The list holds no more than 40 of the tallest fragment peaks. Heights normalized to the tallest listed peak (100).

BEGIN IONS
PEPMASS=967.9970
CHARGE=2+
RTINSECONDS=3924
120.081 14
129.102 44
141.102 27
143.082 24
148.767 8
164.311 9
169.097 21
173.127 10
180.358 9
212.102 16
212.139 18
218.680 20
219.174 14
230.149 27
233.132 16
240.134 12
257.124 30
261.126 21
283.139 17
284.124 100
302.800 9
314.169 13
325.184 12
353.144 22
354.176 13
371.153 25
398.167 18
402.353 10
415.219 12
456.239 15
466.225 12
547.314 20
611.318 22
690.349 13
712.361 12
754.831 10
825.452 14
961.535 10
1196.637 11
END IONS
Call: AANPADSLGLAELTKM[Oxidation]LGF
Certainty: very likely
Other contenders: none
Theoretical neutral mass: 1933.9819 Da
Precursor error: -1.3 ppm
Share of listed intensity explained: 19%
Neutral mass: 1933.979 Da
Specificity: one end was not made by the enzyme
Residues the ladder does not order: A5-E12, K15-F19
Peak assignments:
257.124 → b3
143.082 → b2
611.318 → y5
120.081 → Imm-F
825.452 → y7
354.176 → b4
712.361 → y6
961.535 → y9-CH4SO

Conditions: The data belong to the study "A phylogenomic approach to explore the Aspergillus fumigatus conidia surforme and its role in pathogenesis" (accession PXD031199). Recorded for this sample: material: conidial surface peptides (trypsin shaving); medium: potato dextrose agar. The digestion used trypsin. MS/MS acquired on Q Exactive HF.